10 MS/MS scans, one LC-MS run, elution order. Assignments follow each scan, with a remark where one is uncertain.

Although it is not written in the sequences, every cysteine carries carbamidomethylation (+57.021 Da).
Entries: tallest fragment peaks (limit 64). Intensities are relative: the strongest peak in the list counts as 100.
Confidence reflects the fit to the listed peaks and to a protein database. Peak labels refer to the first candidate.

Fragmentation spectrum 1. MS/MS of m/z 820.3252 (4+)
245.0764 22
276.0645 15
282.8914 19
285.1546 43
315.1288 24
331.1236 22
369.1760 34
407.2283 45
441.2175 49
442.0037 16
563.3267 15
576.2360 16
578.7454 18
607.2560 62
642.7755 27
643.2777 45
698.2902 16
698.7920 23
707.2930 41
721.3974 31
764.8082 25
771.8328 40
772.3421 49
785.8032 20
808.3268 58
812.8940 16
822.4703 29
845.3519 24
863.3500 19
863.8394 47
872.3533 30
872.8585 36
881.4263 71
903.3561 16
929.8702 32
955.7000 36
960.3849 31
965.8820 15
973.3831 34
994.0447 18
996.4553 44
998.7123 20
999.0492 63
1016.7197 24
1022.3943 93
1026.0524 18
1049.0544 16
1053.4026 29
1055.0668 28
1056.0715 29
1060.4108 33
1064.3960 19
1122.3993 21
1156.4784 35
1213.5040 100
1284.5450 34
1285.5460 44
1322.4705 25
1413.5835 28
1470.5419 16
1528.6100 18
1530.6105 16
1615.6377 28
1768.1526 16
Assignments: 407.2283: y3 | 563.3267: y4 | 721.3974: y6 | 881.4263: y7 | 441.2175: y7 2+ | 996.4553: y8 | 1156.4784: y9 | 578.7454: y9 2+ | 1213.5040: y10 | 607.2560: y10 2+ | 1284.5450: y11 | 642.7755: y11 2+ | 1413.5835: y12 | 707.2930: y12 2+ | 1528.6100: y13 | 764.8082: y13 2+ | 1615.6377: y14 | 808.3268: y14 2+ | 872.3533: y15 2+ | 929.8702: y16 2+ | 973.3831: y17 2+ | 1053.4026: y18 2+ | 955.7000: y24 3+ | 998.7123: y25 3+ | 1022.3943: y26 3+ | 1060.4108: y27 3+ | 285.1546: b3 | 845.3519: b7 | 698.2902: y12-H2O 2+ | 863.3500: y15-H2O 2+ | 863.8394: y15-NH3 2+ | 245.0764: internal DE | 276.0645: internal CD | 315.1288: internal NAE | 331.1236: internal SDQ | 698.7920: y12-H2O 2+ iso1 | 872.8585: y15 2+ iso1 | 999.0492: y25 3+ iso1 | 1285.5460: y11 iso1
ID: VNAECDRVNDCSDQSDEAGCDCGTRPYK (firm)

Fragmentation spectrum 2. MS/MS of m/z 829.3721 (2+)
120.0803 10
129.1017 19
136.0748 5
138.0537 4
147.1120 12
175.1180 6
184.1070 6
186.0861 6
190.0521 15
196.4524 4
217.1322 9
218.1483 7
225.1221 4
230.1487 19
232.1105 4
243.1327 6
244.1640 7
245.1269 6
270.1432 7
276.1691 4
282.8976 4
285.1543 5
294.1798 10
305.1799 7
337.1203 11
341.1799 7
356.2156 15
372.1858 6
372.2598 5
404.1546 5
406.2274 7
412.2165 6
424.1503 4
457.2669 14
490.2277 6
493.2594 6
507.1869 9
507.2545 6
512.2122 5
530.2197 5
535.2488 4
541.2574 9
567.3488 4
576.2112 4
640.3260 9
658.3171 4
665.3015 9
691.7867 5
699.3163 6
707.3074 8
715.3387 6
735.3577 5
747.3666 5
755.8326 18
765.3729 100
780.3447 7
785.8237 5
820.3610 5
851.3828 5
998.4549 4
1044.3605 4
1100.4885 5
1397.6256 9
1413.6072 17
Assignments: 147.1120: y1 | 735.3577: y6 | 1100.4885: y9 | 1413.6072: y12 | 707.3074: y12 2+ | 755.8326: y13 2+ | 245.1269: b2 | 129.1017: y1-H2O | 217.1322: a2 | 820.3610: p-H2O 2+ | 120.0803: imm(F) | 136.0748: imm(Y)
ID: FPPTDSYDSDETRK (good)

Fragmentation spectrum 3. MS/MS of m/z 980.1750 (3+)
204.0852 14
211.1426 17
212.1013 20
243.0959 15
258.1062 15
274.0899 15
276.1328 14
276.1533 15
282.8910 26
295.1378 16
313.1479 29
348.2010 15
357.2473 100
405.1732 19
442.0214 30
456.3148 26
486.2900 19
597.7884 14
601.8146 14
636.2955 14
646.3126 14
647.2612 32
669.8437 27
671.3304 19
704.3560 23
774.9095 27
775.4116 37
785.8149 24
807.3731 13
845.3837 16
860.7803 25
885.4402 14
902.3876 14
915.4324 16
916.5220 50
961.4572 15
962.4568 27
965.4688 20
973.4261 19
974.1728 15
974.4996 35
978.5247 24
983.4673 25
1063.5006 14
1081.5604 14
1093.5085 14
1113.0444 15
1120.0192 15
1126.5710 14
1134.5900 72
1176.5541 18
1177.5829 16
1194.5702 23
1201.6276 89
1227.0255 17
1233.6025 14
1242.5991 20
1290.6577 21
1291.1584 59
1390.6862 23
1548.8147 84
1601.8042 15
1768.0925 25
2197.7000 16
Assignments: 357.2473: y3 | 456.3148: y4 | 1201.6276: y11 | 669.8437: y12 2+ | 1548.8147: y14 | 774.9095: y14 2+ | 978.5247: y18 2+ | 1134.5900: y21 2+ | 1290.6577: y24 2+ | 860.7803: y24 3+ | 671.3304: b6 | 983.4673: b9 | 1194.5702: b11 | 597.7884: b11 2+ | 646.3126: b12 2+ | 1390.6862: b13 | 1177.5829: b22 2+ | 965.4688: b9-H2O | 1063.5006: b10-NH3 | 1176.5541: b11-H2O | 974.1728: p-H2O 3+ | 974.4996: p-NH3 3+ | 211.1426: internal PL | 212.1013: internal PN | 295.1378: internal PSQ-H2O | 313.1479: internal PSQ | 348.2010: internal PLH | 775.4116: y14 2+ iso1 | 1291.1584: y24 2+ iso1
ID: ETKPSQPSQPNPVPLHPETSTTEVPIK (good)

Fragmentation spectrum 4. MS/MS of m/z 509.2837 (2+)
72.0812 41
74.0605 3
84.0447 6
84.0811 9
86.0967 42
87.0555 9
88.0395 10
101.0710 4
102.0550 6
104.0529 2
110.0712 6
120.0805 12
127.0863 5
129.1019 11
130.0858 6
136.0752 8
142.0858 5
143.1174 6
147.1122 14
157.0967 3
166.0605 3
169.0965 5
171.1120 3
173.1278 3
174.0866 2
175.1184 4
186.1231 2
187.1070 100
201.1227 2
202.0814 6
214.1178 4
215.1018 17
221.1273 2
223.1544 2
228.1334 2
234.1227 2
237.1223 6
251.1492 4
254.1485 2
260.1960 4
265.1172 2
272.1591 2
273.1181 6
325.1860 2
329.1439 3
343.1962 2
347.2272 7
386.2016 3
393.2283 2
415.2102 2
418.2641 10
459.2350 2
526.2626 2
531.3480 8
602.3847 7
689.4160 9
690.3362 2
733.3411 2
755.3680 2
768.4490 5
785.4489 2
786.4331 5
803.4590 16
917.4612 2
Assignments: 147.1122: y1 | 260.1960: y2 | 347.2272: y3 | 418.2641: y4 | 531.3480: y5 | 602.3847: y6 | 689.4160: y7 | 803.4590: y8 | 215.1018: b2 | 329.1439: b3 | 129.1019: y1-H2O | 130.0858: y1-NH3 | 785.4489: y8-H2O | 786.4331: y8-NH3 | 393.2283: y8-H2O 2+ | 88.0395: a1 | 187.1070: a2 | 173.1278: internal SI-CO | 174.0866: internal NS-CO | 186.1231: internal VN-CO | 201.1227: internal SI | 202.0814: internal NS | 214.1178: internal VN | 254.1485: internal SAI-H2O | 272.1591: internal SAI | 273.1181: internal NSA | 343.1962: internal SAIA | 386.2016: internal NSAI | 72.0812: imm(V) | 84.0811: imm(K-NH3) | 86.0967: imm(L/I) | 87.0555: imm(N)
ID: DVNSAIASIK (firm)

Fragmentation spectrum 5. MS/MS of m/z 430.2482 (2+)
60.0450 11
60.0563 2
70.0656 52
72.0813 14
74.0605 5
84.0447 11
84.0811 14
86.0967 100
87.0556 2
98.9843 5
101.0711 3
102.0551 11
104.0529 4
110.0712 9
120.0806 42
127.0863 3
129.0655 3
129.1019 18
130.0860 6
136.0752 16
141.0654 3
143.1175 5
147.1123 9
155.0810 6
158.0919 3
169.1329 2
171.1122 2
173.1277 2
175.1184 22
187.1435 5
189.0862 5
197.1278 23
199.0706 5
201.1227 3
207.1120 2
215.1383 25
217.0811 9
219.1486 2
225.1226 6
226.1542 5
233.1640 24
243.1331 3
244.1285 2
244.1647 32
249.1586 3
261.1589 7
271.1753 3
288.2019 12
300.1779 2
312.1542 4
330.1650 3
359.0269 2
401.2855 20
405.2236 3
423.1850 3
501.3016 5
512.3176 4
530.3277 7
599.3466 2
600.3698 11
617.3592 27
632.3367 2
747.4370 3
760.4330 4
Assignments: 175.1184: y1 | 288.2019: y2 | 401.2855: y3 | 530.3277: y4 | 617.3592: y5 | 243.1331: b2 | 330.1650: b3 | 158.0919: y1-NH3 | 271.1753: y2-NH3 | 512.3176: y4-H2O | 599.3466: y5-H2O | 300.1779: y5-H2O 2+ | 225.1226: b2-H2O | 312.1542: b3-H2O | 102.0551: a1 | 215.1383: a2 | 60.0450: imm(S) | 84.0447: imm(E-H2O) | 86.0967: imm(L/I)
ID: ELSELLR (fair)

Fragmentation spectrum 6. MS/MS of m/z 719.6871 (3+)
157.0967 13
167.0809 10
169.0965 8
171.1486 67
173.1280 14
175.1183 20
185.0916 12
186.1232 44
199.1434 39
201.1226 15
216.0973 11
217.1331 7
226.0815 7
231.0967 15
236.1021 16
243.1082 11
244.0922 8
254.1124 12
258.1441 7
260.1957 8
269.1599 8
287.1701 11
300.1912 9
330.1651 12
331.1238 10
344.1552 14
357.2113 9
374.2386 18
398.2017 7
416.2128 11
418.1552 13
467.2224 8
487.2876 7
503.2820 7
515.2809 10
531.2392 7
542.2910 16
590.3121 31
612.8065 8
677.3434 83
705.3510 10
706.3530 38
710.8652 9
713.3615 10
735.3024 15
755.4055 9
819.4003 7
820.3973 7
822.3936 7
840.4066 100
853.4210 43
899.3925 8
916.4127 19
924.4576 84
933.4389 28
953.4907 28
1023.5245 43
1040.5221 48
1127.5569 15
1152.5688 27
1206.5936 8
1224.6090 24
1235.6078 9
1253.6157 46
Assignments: 260.1957: y2 | 374.2386: y3 | 503.2820: y4 | 590.3121: y5 | 677.3434: y6 | 840.4066: y7 | 953.4907: y8 | 1040.5221: y9 | 1127.5569: y10 | 1224.6090: y11 | 612.8065: y11 2+ | 199.1434: b2 | 300.1912: b3 | 542.2910: b5 | 705.3510: b6 | 819.4003: b7 | 933.4389: b8 | 357.2113: y3-NH3 | 822.3936: y7-H2O | 1206.5936: y11-H2O | 916.4127: b8-NH3 | 171.1486: a2 | 157.0967: internal PS-CO | 167.0809: internal PS-H2O | 173.1280: internal VT-CO | 185.0916: internal PS | 201.1226: internal VT | 216.0973: internal TN | 226.0815: internal EN-H2O | 243.1082: internal NQ | 244.0922: internal EN | 331.1238: internal SEN | 344.1552: internal TNQ | 418.1552: internal SSEN | 820.3973: b7 iso1
ID: VVTNQYNNPSSLYSSENIK (firm)
Probably mixed in: GKTEVAFGTMLER, charge 2, m/z 719.87; its peaks: 175.1183: y1 | 186.1232: b2 | 287.1701: b3 | 416.2128: b4 | 515.2809: b5 | 706.3530: y6 | 853.4210: y7 | 924.4576: y8 | 1023.5245: y9 | 1152.5688: y10 | 1253.6157: y11

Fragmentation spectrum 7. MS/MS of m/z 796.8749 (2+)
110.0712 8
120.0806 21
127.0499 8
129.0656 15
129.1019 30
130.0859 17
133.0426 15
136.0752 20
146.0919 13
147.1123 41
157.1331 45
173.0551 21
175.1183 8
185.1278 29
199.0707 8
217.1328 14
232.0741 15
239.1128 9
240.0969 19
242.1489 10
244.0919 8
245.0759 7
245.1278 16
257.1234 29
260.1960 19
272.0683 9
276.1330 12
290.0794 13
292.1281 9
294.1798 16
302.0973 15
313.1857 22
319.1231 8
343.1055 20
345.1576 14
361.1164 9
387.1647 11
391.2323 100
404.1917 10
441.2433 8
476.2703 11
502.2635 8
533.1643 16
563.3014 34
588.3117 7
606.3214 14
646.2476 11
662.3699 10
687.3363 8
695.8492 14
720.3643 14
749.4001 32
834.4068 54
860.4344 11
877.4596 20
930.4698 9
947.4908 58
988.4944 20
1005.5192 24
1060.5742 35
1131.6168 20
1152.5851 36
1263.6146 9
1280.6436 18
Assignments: 147.1123: y1 | 294.1798: y2 | 391.2323: y3 | 606.3214: y5 | 720.3643: y6 | 834.4068: y7 | 947.4908: y8 | 1060.5742: y9 | 1131.6168: y10 | 173.0551: b2 | 302.0973: b3 | 533.1643: b5 | 646.2476: b6 | 129.1019: y1-H2O | 130.0859: y1-NH3 | 502.2635: y4-NH3 | 588.3117: y5-H2O | 930.4698: y8-NH3 | 343.1055: internal ECA-H2O | 345.1576: internal CAL | 361.1164: internal ECA | 120.0806: imm(F) | 133.0426: imm(C(cam))
ID: GDECALLNNSQPFK (firm)
Probably mixed in: ALQQFQQSVSSELK, charge 2, m/z 796.92; its peaks: 185.1278: b2 | 260.1960: y2 | 313.1857: b3 | 441.2433: b4 | 476.2703: y4 | 563.3014: y5 | 662.3699: y6 | 749.4001: y7 | 877.4596: y8 | 1005.5192: y9 | 1152.5851: y10 | 1280.6436: y11

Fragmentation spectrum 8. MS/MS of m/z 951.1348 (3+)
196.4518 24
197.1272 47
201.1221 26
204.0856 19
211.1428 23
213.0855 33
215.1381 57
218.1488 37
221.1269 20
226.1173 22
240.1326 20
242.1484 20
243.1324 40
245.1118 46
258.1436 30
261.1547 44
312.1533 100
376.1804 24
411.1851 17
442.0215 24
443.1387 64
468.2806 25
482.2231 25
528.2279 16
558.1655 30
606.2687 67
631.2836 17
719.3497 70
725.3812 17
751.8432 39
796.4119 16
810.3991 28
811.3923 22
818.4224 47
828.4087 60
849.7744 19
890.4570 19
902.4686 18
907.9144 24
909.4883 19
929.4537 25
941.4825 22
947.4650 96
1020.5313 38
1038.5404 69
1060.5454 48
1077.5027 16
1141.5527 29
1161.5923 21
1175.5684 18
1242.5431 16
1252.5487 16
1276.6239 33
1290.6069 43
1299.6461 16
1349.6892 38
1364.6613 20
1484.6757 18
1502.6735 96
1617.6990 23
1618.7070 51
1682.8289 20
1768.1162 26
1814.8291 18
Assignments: 261.1547: y3 | 376.1804: y4 | 606.2687: y6 | 719.3497: y7 | 818.4224: y8 | 947.4650: y9 | 1060.5454: y10 | 1175.5684: y11 | 1290.6069: y12 | 1502.6735: y14 | 751.8432: y14 2+ | 1617.6990: y15 | 243.1324: b2 | 828.4087: b8 | 1038.5404: b10 | 1349.6892: b13 | 929.4537: y9-H2O | 1484.6757: y14-H2O | 411.1851: b4-H2O | 482.2231: b5-H2O | 810.3991: b8-H2O | 1020.5313: b10-H2O | 215.1381: a2 | 197.1272: internal PV | 211.1428: internal PL | 213.0855: internal DP | 240.1326: internal KE-H2O | 258.1436: internal KE | 312.1533: internal PVD | 443.1387: internal DPDD | 468.2806: internal KEPL
ID: ELADAAKEPLPVDPDDDIEVLTEDGGK (good)

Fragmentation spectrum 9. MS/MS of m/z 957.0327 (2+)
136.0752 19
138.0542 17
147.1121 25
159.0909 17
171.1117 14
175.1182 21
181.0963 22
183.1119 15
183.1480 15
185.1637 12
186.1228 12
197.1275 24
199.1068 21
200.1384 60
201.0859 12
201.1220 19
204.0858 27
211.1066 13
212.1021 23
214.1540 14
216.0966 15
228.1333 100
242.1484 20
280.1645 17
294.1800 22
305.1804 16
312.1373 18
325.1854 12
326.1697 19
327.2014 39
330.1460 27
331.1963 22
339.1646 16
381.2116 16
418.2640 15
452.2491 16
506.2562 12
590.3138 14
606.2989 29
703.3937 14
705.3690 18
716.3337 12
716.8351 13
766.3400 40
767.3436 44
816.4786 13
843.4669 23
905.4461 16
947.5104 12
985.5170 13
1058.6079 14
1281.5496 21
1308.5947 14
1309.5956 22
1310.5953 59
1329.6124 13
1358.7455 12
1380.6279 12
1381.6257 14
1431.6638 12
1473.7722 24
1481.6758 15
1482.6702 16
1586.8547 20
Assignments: 147.1121: y1 | 305.1804: y3 | 418.2640: y4 | 590.3138: y6 | 703.3937: y7 | 816.4786: y8 | 1058.6079: y10 | 1358.7455: y13 | 1473.7722: y14 | 1586.8547: y15 | 843.4669: y16 2+ | 228.1333: b2 | 327.2014: b3 | 211.1066: b2-NH3 | 200.1384: a2
ID: NIVLDDGKEILLGDLGTK (firm)

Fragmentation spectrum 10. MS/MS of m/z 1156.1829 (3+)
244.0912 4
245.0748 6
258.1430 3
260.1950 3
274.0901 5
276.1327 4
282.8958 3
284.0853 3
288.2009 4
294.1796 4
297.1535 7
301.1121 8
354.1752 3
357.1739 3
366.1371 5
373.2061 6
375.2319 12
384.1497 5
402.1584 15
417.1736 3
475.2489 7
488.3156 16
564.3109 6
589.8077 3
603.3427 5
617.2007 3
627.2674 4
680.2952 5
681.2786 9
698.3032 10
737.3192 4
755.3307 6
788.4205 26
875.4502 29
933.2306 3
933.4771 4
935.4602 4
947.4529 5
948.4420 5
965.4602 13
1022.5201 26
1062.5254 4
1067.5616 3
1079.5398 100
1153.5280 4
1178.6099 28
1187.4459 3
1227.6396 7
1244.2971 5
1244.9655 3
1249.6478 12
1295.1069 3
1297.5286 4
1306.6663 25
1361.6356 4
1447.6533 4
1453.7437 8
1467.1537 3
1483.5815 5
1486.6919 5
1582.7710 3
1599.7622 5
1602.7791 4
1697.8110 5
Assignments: 288.2009: y2 | 375.2319: y3 | 488.3156: y4 | 603.3427: y5 | 788.4205: y7 | 875.4502: y8 | 1022.5201: y9 | 1079.5398: y10 | 1178.6099: y11 | 589.8077: y11 2+ | 1249.6478: y12 | 1306.6663: y13 | 1453.7437: y14 | 1582.7710: y15 | 1697.8110: y16 | 301.1121: b3 | 402.1584: b4 | 627.2674: b6 | 698.3032: b7 | 755.3307: b8 | 965.4602: b10 | 1153.5280: b12 | 1062.5254: y10-NH3 | 284.0853: b3-NH3 | 384.1497: b4-H2O | 680.2952: b7-H2O | 681.2786: b7-NH3 | 737.3192: b8-H2O | 947.4529: b10-H2O | 948.4420: b10-NH3 | 244.0912: internal QD | 245.0748: internal DE | 276.1327: internal FGA | 297.1535: internal PQA | 354.1752: internal PQAG | 357.1739: internal QDL | 564.3109: internal PQAGPI
ID: NGETPQAGPIGMDEDGEADEFGAVGFSGQDLSLR (firm)

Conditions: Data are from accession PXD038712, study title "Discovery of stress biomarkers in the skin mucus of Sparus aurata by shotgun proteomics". Material from Sparus aurata was analysed. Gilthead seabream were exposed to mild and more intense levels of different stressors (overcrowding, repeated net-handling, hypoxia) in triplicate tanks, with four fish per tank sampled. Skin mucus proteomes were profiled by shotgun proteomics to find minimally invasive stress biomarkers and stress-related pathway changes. The sample: material: skin mucus; treatment: hypoxia. Proteolysis: trypsin. The spectra were recorded on Q Exactive.